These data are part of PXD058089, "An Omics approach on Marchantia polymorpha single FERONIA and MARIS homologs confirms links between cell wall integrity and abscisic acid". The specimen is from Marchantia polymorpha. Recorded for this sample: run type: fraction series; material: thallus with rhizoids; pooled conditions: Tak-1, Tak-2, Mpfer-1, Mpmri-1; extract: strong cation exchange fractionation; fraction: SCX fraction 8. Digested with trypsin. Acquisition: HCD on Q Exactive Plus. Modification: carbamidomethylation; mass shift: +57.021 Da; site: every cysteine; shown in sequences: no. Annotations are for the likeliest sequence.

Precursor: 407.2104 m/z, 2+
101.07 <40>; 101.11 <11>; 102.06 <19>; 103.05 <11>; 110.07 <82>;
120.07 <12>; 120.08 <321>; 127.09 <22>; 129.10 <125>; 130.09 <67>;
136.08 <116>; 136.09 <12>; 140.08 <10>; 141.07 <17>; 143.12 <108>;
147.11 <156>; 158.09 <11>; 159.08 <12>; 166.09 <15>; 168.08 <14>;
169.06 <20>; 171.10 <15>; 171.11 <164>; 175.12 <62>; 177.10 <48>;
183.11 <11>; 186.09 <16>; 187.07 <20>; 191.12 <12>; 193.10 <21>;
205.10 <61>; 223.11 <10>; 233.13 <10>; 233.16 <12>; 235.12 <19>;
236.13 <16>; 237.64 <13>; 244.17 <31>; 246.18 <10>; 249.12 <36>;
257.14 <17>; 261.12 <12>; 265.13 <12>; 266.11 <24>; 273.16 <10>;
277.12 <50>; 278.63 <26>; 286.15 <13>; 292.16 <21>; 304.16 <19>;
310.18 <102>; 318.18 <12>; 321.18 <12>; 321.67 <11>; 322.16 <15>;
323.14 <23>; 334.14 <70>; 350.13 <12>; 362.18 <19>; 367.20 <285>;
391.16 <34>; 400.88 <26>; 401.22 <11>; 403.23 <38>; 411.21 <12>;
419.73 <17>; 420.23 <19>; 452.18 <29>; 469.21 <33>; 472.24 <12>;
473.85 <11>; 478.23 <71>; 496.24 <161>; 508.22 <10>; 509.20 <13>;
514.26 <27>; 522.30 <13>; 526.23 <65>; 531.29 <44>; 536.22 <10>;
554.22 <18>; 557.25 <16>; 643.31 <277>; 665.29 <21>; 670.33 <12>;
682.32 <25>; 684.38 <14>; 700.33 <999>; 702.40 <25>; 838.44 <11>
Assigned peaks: y1 +K (147.11); y2 +Y (310.18); y3 +G (367.20); y4 +E (496.24); y5 +F (643.31); y5^2 (322.16); y6 +G (700.33); b2 +LG (171.11); b3 +F (318.18); y1-H2O (129.10); y1-NH3 (130.09); y2-H2O (292.16); y4-H2O (478.23); y6-H2O (682.32); a2 (143.12); EG-CO internal (159.08); EG-H2O internal (169.06); GF-CO internal (177.10); EG internal (187.07); GF internal (205.10); FE-CO internal (249.12); FE internal (277.12); GFE internal (334.14); EGY internal (350.13); GFEG internal (391.16); Imm-K (101.11); Imm-E (102.06); Imm-F (120.08); Imm-Y (136.08)
Leading candidate: LGFEGYK
Conf.: 99%
PTMs: none
Theoretical neutral mass: 812.4069 Da
Matched intensity: 74%
Backbone bonds with an ion: 6 of 6
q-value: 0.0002
Precursor neutral mass: 812.406 Da
Residues whose order the peaks leave open: none